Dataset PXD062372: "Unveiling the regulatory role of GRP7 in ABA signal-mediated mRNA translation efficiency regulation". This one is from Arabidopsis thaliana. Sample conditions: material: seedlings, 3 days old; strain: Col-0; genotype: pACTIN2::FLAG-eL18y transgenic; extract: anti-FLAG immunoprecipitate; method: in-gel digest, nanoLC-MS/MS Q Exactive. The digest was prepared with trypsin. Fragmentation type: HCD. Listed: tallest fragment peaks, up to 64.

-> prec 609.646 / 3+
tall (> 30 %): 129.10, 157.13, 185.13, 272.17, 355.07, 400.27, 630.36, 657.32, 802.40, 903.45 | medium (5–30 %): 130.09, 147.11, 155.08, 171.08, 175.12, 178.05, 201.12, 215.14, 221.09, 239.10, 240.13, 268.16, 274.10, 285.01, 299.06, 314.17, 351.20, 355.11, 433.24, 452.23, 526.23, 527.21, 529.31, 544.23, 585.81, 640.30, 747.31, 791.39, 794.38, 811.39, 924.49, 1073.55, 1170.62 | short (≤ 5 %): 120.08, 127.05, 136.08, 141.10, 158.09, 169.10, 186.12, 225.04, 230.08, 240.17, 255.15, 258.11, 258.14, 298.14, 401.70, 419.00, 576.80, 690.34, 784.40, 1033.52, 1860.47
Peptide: KGENDLPGLTD[+57.0215]TEKPR
Conf.: good, 90%
Calculated mass: 1825.9170 Da
Intensity explained: 49%
Backbone bonds with an ion: 12 of 15
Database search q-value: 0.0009
Neutral mass: 1825.916 Da
Residues the ladder does not order: K1-G2, E3-D5
Ion assignments: 155.08 is PG internal | 158.09 is y1-NH3 | 169.10 is b2-NH3 | 175.12 is y1 | 186.12 is b2 | 215.14 is LT internal | 230.08 is ND internal | 240.13 is EK-H2O internal | 255.15 is y2-NH3 | 258.14 is EK internal | 268.16 is LPG internal | 272.17 is y2 | 274.10 is TD[+57.0215] internal | 298.14 is b3-NH3 | 400.27 is y3 | 401.70 is y6^2 | 452.23 is y7^2 | 526.23 is b5-H2O | 527.21 is b5-NH3 | 529.31 is y4 | 544.23 is b5 | 576.80 is y10-H2O^2 | 585.81 is y10^2 | 630.36 is y5 | 640.30 is b6-NH3 | 657.32 is b6 | 784.40 is y6-H2O | 794.38 is b8-NH3 | 802.40 is y6 | 811.39 is b8 | 903.45 is y7 | 924.49 is b9 | 1073.55 is y9 | 1170.62 is y10